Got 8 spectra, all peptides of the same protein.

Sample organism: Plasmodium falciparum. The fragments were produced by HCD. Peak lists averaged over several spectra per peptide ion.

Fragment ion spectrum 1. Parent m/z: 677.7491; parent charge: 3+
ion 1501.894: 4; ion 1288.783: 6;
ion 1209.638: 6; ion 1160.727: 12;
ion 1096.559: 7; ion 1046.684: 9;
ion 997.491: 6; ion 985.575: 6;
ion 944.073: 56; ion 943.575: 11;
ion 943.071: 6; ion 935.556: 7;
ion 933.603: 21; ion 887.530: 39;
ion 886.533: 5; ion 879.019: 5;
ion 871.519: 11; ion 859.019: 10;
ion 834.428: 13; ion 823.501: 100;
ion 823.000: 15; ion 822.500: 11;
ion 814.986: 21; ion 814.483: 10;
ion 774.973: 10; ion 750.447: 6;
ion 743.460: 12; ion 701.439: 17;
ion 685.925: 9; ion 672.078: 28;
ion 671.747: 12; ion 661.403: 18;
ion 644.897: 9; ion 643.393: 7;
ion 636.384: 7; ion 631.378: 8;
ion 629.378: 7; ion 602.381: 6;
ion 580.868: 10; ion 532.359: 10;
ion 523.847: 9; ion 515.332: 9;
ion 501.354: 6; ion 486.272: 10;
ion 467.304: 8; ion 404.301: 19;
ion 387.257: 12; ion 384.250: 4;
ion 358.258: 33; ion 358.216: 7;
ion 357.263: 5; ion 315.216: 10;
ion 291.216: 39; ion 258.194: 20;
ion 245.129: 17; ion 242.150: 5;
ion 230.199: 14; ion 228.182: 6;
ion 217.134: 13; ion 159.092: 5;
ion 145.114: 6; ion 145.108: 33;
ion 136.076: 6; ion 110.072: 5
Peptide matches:
#1 (+144.10)-LGAPFLQNLK(+144.10)EQLK(+144.10): 99%
Ion assignments:
  823.50 y11^2
  291.22 y1
  887.53 y13^2
  358.26 a3
  145.11 cleaved tag
  672.08 parent-NH3^3
  814.99 y11-NH3^2
  933.60 y5
  258.19 b1
  404.30 y2
  661.40 y4
  245.13 internal-PF
  701.44 y9^2
  230.20 a1
  217.13 internal-PF-CO
  1160.73 y7
  743.46 b6
  671.75 parent-H2O^3
  871.52 b7
  814.48 b12^2
  580.87 y7^2
  486.27 internal-PFLQ
  859.02 y12^2
  315.22 b2
  532.36 y3
  774.97 y10^2
  644.90 y8^2
  523.85 y6^2
  1046.68 y6
  685.93 b10^2
  515.33 y3-NH3
  467.30 y5^2
  629.38 internal-NLK(+144.10)E
  643.39 y4-H2O
  636.38 y8-NH3^2
  358.22 internal-PFL
  1288.78 y8
  750.45 b11^2
  879.02 y13-NH3^2
  242.15 internal-LQ

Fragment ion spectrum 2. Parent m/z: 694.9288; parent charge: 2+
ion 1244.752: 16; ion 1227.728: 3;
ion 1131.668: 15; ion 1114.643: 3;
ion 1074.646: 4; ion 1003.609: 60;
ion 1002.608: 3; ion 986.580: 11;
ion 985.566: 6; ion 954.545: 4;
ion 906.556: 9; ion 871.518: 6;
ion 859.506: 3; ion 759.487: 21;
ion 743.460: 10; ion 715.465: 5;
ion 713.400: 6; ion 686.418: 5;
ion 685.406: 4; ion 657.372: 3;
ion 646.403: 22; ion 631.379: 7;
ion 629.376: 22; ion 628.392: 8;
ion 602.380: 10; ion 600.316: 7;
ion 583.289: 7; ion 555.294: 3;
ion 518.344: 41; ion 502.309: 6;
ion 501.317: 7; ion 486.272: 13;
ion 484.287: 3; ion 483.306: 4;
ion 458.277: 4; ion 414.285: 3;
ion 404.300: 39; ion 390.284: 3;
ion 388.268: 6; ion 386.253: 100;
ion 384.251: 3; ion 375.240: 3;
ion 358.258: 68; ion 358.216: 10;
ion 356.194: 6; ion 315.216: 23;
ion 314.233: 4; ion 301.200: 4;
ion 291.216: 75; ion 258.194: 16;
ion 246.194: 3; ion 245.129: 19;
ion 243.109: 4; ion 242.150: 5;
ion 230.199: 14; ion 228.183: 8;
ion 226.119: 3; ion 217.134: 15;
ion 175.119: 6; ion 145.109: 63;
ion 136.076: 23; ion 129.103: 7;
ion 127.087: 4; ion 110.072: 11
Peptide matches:
#1 (+144.10)-LGAPFLQNLK(+144.10): 99%
Ion assignments:
  386.25 b3
  291.22 y1
  358.26 a3
  145.11 cleaved tag
  1003.61 y7
  518.34 y3
  404.30 y2
  315.22 b2
  629.38 y4-NH3
  646.40 y4
  759.49 y5
  245.13 internal-PF
  258.19 b1
  217.13 internal-PF-CO
  1131.67 y9
  230.20 a1
  486.27 internal-PFLQ
  986.58 y7-NH3
  743.46 b6
  358.22 internal-PFL
  906.56 y6
  628.39 y4-H2O
  501.32 y3-NH3
  600.32 internal-PFLQN
  713.40 internal-PFLQNL
  502.31 y7^2
  871.52 b7
  356.19 internal-LQN
  985.57 b8
  686.42 parent-NH3^2
  242.15 internal-LQ
  715.47 a6
  1074.65 y8
  243.11 internal-QN
  483.31 b4
  1114.64 y9-NH3
  226.12 internal-GAP

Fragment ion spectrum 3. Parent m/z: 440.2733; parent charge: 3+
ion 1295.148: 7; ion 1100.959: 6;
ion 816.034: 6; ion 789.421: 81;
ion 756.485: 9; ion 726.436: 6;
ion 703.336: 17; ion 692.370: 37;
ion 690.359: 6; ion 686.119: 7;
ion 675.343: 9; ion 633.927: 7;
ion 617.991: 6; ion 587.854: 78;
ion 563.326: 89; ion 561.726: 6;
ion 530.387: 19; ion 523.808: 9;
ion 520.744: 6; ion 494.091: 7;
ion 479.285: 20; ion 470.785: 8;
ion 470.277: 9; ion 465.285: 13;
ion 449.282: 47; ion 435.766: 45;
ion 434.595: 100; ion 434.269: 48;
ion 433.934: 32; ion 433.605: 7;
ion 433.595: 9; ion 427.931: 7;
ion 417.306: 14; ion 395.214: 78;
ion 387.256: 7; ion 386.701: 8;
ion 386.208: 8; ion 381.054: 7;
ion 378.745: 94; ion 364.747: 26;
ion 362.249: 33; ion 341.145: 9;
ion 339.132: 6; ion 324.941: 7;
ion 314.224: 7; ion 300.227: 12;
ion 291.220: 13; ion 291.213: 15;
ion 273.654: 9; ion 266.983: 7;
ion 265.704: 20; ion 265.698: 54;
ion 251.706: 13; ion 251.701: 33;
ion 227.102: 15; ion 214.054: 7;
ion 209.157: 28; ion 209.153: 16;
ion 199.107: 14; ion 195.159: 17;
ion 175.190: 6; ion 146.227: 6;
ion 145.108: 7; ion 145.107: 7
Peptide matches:
#1 (+144.10)-K(+144.10)IPENSAK(+144.10): 99%
Ion assignments:
  434.60 parent-NH3^3
  378.75 b4^2
  563.33 y4
  789.42 y6
  395.21 y6^2
  265.70 b2^2
  434.27 parent-H2O^3
  449.28 y3
  435.77 b5^2
  692.37 y5
  362.25 y2
  209.16 b1^2
  479.29 b6^2
  530.39 b2
  227.10 internal-PE
  291.21 y1
  417.31 b1
  199.11 internal-PE-CO
  675.34 y5-NH3
  273.65 y4-NH3^2
  341.15 internal-PEN
  756.49 b4
  470.28 b6-H2O^2
  386.21 y6-H2O^2
  386.70 y6-NH3^2
  470.79 b6-H2O^2 13C
  314.22 b3^2
  145.11 cleaved tag

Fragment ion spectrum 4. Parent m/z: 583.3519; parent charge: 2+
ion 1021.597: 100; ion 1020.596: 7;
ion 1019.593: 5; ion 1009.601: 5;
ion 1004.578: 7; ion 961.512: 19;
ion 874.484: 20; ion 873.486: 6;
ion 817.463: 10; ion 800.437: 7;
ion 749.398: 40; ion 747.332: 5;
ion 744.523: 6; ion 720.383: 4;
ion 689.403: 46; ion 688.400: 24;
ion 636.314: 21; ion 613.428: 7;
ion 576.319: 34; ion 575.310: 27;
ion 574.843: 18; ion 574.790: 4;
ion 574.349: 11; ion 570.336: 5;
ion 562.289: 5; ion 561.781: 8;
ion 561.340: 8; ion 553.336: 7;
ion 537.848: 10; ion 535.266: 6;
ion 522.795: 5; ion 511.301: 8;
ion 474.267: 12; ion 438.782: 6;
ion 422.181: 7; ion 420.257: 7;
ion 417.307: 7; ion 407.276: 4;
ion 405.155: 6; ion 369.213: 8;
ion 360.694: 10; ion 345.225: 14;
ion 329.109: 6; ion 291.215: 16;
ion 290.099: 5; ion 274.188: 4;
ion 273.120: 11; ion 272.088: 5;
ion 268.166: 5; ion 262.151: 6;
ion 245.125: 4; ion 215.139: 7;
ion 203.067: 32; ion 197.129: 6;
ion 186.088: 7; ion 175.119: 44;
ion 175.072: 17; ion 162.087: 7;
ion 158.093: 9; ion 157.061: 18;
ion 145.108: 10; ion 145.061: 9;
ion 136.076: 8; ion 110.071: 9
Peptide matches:
#1 (+144.10)-K(+144.10)LTIC(+57.02)SR: 99%
Ion assignments:
  175.12 y1
  749.40 y6
  636.31 y5
  574.84 parent-NH3^2
  574.35 parent-H2O^2
  145.11 cleaved tag
  158.09 y1-NH3
  422.18 y3
  613.43 b3-H2O
  417.31 b1
  262.15 y2
  744.52 b4
  535.27 y4
  405.16 y3-NH3
  245.13 y2-NH3

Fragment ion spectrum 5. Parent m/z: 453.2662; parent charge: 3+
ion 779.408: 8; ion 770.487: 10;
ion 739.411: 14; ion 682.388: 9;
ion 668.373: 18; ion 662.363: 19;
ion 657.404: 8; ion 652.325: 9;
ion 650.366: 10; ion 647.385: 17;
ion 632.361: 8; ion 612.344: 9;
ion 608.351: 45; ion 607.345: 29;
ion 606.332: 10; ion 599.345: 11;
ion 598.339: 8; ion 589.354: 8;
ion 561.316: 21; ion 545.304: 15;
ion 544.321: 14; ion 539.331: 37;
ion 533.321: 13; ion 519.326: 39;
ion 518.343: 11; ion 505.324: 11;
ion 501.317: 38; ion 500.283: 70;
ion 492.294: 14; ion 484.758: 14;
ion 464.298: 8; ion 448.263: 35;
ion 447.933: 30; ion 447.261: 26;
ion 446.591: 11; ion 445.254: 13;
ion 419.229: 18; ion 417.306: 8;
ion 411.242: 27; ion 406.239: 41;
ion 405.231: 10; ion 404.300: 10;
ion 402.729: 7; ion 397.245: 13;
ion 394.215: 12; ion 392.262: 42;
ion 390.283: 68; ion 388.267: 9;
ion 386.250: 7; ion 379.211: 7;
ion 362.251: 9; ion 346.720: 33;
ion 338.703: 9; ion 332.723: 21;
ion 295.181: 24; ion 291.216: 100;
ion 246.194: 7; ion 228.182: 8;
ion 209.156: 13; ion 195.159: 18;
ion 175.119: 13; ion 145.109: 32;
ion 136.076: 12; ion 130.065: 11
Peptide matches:
#1 (+144.10)-K(+144.10)W(+15.99)GYEVK(+144.10): 99%
Ion assignments:
  291.22 y1
  390.28 y2
  519.33 y3
  501.32 y3-H2O
  145.11 cleaved tag
  447.26 parent-H2O^3
  484.76 b5^2
  739.41 y5
  209.16 b1^2
  136.08 Imm-Y
  338.70 b3^2
  682.39 y4
  417.31 b1

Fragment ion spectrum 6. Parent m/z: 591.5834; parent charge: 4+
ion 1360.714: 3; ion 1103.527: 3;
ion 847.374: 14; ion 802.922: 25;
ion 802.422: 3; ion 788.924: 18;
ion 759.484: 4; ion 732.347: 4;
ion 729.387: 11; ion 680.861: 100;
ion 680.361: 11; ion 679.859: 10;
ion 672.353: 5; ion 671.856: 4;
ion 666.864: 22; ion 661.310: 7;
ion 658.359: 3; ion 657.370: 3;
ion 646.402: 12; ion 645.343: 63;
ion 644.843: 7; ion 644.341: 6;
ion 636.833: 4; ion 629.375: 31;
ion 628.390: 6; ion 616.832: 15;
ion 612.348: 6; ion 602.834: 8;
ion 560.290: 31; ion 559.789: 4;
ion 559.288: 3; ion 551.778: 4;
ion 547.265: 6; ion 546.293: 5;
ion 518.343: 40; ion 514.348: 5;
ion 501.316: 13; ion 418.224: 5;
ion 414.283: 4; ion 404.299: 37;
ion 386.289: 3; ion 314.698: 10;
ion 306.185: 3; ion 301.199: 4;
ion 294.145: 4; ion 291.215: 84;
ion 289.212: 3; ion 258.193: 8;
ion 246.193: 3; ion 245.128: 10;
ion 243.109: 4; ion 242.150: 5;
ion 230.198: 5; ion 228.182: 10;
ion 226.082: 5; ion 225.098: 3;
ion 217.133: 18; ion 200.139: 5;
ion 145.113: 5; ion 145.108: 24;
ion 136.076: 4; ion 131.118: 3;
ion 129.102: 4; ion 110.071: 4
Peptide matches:
#1 (+144.10)-LC(+57.02)ENADK(+144.10)LGAPFLQNLK(+144.10): 99%
Ion assignments:
  680.86 b10^2
  291.22 y1
  645.34 b9^2
  518.34 y3
  404.30 y2
  629.38 y4-NH3
  560.29 b7^2
  802.92 b12^2
  145.11 cleaved tag
  217.13 internal-PF-CO
  616.83 b8^2
  847.37 b6
  501.32 y3-NH3
  646.40 y4
  729.39 b11^2
  245.13 internal-PF
  258.19 b1
  661.31 b4
  547.27 b3
  628.39 y4-H2O
  514.35 internal-K(+144.10)LGA
  242.15 internal-LQ
  230.20 a1
  418.22 b2
  672.35 b10-NH3^2
  759.48 y5
  671.86 b10-H2O^2
  551.78 b7-NH3^2
  732.35 b5
  243.11 internal-QN
  636.83 b9-NH3^2
  386.29 y2-H2O
  1360.71 b10

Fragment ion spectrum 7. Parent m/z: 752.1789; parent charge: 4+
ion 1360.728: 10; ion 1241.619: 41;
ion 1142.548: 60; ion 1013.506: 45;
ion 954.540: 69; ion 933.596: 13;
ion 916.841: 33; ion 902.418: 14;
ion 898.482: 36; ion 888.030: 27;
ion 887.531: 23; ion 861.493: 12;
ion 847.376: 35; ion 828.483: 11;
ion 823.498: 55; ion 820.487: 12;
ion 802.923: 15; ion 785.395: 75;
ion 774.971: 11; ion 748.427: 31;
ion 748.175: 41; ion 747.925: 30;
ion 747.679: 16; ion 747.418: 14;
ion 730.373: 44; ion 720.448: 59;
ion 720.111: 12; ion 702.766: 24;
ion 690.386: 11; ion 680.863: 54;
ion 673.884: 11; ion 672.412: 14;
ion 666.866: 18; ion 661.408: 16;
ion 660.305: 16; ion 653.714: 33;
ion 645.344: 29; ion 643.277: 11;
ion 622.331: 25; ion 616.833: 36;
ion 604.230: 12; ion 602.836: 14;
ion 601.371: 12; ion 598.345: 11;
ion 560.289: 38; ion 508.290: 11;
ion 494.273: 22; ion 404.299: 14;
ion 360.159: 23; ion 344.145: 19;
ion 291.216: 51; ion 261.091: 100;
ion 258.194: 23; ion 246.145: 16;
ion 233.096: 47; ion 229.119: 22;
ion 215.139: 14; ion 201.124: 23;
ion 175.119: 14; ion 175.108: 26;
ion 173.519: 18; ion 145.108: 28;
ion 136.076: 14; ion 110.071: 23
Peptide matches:
#1 (+144.10)-LC(+57.02)ENADK(+144.10)LGAPFLQNLK(+144.10)EQLK(+144.10): 99%
Ion assignments:
  720.45 y15^3
  823.50 y11^2
  680.86 b10^2
  291.22 y1
  748.18 parent-NH3^4 13C
  560.29 b7^2
  616.83 b8^2
  847.38 b6
  916.84 y20^3
  748.43 parent-NH3^4 13C2
  747.93 parent-NH3^4
  645.34 b9^2
  145.11 cleaved tag
  888.03 y13^2 13C
  258.19 b1
  887.53 y13^2
  747.68 parent-H2O^4
  661.41 y4
  802.92 b12^2
  404.30 y2
  933.60 y5
  820.49 y18^3
  774.97 y10^2
  1360.73 b10

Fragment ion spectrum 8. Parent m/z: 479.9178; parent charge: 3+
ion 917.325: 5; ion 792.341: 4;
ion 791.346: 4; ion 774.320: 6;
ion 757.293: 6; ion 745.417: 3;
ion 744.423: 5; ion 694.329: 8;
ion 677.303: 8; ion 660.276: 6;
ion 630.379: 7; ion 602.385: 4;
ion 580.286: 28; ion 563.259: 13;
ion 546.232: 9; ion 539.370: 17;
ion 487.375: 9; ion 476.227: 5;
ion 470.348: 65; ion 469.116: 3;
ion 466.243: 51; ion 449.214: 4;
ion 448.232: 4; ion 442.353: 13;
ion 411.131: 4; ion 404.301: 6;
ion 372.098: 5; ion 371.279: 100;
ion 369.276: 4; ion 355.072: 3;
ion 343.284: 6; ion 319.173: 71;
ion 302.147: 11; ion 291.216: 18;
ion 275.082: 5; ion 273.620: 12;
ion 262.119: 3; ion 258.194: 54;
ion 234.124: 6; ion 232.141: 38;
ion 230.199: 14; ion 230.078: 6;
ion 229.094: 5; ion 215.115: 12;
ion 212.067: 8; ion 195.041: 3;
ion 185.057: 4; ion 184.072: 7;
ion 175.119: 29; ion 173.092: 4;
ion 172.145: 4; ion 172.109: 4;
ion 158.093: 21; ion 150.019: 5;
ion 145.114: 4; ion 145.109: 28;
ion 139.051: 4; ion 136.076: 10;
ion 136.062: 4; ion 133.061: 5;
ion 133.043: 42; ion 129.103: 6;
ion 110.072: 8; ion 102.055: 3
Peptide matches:
#1 (+144.10)-IIVC(+57.02)NNNFSGR: 99%
Ion assignments:
  371.28 b2
  319.17 y3
  470.35 b3
  258.19 b1
  466.24 y4
  133.04 Imm-C(cam)
  232.14 y2
  175.12 y1
  145.11 cleaved tag
  580.29 y5
  158.09 y1-NH3
  230.20 a1
  442.35 a3
  563.26 y5-NH3
  215.12 y2-NH3
  302.15 y3-NH3
  677.30 y6-NH3
  694.33 y6
  630.38 b4
  343.28 a2
  234.12 internal-NF-CO
  229.09 internal-NN
  275.08 internal-C(+57.02)N
  744.42 b5
  602.39 a4
  792.34 y7-NH3 13C
  791.35 y7-NH3
  448.23 y4-H2O
  449.21 y4-NH3
  745.42 b5 13C
  262.12 internal-NF

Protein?
Ornithine aminotransferase (OAT, Q6LFH8).

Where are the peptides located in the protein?
KLTICSR (77-83), KWGYEVK (125-131), KIPENSAK (132-139), IIVCNNNFSGR (140-150), LCENADKLGAPFLQNLK (315-331), LCENADKLGAPFLQNLKEQLK (315-335), LGAPFLQNLK (322-331), LGAPFLQNLKEQLK (322-335).

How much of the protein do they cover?
13% of the sequence (54 out of 414 residues).